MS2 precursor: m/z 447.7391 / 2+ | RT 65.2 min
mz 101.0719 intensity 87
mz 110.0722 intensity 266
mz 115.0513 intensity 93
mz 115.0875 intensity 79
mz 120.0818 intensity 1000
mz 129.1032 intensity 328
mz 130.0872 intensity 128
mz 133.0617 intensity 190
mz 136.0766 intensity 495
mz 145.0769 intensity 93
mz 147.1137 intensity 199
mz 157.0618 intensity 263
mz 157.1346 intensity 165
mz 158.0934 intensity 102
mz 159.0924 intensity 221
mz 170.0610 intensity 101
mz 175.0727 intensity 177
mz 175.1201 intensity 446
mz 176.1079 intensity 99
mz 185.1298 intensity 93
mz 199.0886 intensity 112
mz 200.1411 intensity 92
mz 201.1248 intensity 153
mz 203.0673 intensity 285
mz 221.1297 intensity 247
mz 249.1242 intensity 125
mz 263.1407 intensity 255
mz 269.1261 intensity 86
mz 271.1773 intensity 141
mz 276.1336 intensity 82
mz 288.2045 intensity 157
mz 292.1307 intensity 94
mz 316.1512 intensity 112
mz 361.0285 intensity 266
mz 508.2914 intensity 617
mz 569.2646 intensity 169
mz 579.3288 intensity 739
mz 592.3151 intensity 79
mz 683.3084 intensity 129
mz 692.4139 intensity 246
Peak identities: imm(Y) 136.0766 | y1-NH3 158.0934 | a2 175.0727 | y1 175.1201 | b2 203.0673 | y2-NH3 271.1773 | y2 288.2045 | int(AGY) 292.1307 | b3 316.1512 | y4 508.2914 | y5 579.3288 | y6 692.4139
Suggested sequence: SDLAGYLR (confidence 99%)
Elemental formula: C39H63N11O13
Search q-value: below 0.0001
Species: Candida albicans

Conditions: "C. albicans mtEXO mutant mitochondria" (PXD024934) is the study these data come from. The sample material stems from Candida albicans. The study examines how loss of the main mitochondrial RNA-degrading complex (mtEXO) changes the mitochondrial proteome of Candida albicans. Proteins from mitochondria isolated from mutant and control strains were compared by LC-MS/MS. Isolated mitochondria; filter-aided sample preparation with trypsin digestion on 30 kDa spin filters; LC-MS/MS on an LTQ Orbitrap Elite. Conditions of this sample: material: isolated mitochondria; extract: FASP trypsin digest. Protease for the digest: trypsin. Spectra from LTQ Orbitrap Elite, fragmentation method HCD.